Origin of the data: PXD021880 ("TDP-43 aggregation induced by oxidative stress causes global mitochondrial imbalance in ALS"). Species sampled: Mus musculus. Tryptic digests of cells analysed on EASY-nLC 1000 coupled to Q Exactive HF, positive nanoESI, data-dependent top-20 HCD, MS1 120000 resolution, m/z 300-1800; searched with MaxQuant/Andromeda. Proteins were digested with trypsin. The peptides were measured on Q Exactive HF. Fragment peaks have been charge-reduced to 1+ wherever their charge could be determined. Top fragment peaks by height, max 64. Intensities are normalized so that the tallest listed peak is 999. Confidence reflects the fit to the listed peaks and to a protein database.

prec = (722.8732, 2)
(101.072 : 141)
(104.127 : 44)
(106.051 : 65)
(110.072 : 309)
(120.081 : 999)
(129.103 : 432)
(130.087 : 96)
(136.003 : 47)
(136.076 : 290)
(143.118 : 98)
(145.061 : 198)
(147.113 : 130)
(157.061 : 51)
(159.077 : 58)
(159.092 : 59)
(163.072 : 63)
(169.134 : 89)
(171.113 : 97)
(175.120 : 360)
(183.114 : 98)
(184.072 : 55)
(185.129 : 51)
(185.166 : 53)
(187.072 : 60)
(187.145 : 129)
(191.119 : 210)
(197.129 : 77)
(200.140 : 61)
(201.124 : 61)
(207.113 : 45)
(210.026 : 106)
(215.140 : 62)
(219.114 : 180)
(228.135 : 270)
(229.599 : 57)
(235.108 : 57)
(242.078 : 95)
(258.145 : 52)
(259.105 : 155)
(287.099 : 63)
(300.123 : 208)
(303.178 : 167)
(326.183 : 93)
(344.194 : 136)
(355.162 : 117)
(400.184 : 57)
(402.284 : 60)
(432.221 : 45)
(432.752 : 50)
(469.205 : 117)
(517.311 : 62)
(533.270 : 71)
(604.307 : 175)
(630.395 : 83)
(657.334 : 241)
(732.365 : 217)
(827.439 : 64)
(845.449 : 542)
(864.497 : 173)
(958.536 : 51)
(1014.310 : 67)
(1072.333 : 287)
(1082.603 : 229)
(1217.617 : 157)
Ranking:
#1 LND(+57.02)SILQATEQR [0.90]
Modified residues: carbamidomethylation on D3
Calculated mass: 1443.7318 Da
Error: +0.1 ppm
Matched intensity: 30%
Bond coverage: 10 of 11
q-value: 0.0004
Observed mass: 1443.732 Da
Order not fixed by the main ion series: L1-N2
Interpreted peaks: 175.12 = y1; 303.18 = y2; 432.22 = y3; 533.27 = y4; 604.31 = y5; 732.37 = y6; 845.45 = y7; 958.54 = y8; 1217.62 = y10; 228.14 = b2; 400.18 = b3; 827.44 = y7-H2O; 657.33 = y11-H2O++; 469.21 = b4-H2O; 200.14 = a2; 101.07 = imm Q